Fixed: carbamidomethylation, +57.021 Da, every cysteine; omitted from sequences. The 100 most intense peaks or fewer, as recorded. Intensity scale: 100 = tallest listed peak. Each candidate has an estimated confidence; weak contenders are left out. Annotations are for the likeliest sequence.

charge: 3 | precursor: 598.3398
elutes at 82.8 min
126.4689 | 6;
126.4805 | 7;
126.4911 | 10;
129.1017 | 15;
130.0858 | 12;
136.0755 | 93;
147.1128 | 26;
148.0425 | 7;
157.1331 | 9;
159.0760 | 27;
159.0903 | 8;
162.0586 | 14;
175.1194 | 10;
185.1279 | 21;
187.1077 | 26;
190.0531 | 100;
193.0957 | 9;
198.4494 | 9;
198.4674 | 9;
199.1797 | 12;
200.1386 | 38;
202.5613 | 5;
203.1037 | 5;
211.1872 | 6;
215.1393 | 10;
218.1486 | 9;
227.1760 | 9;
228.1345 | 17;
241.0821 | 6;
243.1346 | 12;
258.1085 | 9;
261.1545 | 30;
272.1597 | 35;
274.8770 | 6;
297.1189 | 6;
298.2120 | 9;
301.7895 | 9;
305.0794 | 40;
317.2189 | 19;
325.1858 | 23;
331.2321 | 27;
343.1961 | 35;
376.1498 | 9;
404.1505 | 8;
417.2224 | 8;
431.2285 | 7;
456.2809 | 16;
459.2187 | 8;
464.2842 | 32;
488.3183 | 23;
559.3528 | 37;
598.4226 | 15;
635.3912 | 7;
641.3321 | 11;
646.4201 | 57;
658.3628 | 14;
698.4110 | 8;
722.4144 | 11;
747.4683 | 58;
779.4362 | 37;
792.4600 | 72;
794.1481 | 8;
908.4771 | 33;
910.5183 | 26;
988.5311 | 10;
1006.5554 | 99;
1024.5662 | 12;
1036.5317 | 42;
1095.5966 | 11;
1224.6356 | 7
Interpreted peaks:
mz,ion
147.1128,y1 +K
218.1486,y2 +A
331.2321,y3 +L
646.4201,y6 +TTI
747.4683,y7 +T
910.5183,y8 +Y
1024.5662,y9 +N
1095.5966,y10 +A
1224.6356,y11 +E
159.0760,b2 +SA
272.1597,b3 +L
343.1961,b4 +A
456.2809,b5 +L
698.4110,b7 +LE
129.1017,y1-H2O
130.0858,y1-NH3
200.1386,y2-H2O
1006.5554,y9-H2O
325.1858,b4-H2O
298.2120,LAL internal
136.0755,immonium Y
Plausible peptides:
1. SALALLEANYTTTILAK (confidence 0.99)
Molecular formula: C81H137N19O26; Monoisotopic mass: 1791.9982 Da; Mass error: -0.4 ppm; Matched intensity: 43%; Cleavages seen: 13 of 16; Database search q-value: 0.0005; Peptide ends: one end was not made by the enzyme; Residues whose order the peaks leave open: S1-A2, T12-I14

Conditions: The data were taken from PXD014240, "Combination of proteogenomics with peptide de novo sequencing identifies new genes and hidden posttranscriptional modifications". The sample under study is from Sordaria macrospora. Sample conditions: strain: R19027 (wild type); genotype: wild type; genome: PRJNA391581; material: mycelium; time: 7 days; medium: BMM liquid medium; method: trypsin digestion, pH 8. Protein cleavage by trypsin.